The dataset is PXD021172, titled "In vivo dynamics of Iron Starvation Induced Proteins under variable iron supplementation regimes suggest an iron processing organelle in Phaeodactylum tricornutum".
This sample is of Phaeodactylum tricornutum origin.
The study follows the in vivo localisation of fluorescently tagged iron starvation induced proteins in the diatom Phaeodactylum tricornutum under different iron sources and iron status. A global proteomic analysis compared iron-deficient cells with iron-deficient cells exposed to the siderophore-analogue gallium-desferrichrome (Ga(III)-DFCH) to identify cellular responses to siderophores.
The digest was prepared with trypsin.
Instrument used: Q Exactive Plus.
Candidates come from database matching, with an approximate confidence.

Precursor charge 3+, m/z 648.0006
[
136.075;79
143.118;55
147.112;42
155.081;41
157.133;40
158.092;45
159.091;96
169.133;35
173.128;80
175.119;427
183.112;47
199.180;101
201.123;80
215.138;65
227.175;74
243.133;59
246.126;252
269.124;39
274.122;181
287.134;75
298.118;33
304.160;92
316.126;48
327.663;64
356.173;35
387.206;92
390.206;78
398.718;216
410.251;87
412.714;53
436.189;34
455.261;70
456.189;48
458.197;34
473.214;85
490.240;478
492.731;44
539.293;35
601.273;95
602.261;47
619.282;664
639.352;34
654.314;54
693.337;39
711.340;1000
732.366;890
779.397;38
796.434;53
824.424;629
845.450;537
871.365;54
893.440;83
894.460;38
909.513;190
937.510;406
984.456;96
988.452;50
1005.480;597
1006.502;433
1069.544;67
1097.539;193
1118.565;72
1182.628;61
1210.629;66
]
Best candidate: GPVREGDILC[+57.0215]LLEWER, 99%
Mods: carbamidomethylation on C10; Formula: C85H136N24O26S; Error: +1.1 ppm; Bond coverage: 12 of 15; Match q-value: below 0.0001; Protein match: 40S ribosomal protein S28 (PTTT1_LOCUS34572, A0A8J9X957); Location: 45-60; Species: Phaeodactylum tricornutum
Assignments:
155.081: b2
158.092: y1-NH3
159.091: immonium W
175.119: y1
199.180: internal IL-CO
215.138: internal LE-CO
227.175: internal IL
243.133: internal LE
246.126: internal LC[+57.0215]-CO
274.122: internal LC[+57.0215]
287.134: y2-NH3
298.118: internal EW-H2O
304.160: y2
316.126: internal EW
356.173: b7++
387.206: internal ILC[+57.0215]
410.251: b4
412.714: b8++
458.197: internal REGD
473.214: y3-NH3
490.240: y3
539.293: b5
601.273: y4-H2O
602.261: y4-NH3
619.282: y4
654.314: internal PVREGD
693.337: b7-H2O
711.340: b7
732.366: y5
796.434: a8
824.424: b8
845.450: y6
894.460: y14++
909.513: a9
937.510: b9
988.452: y7-NH3
1005.480: y7
1069.544: a10
1097.539: b10
1118.565: y8
1182.628: a11
1210.629: b11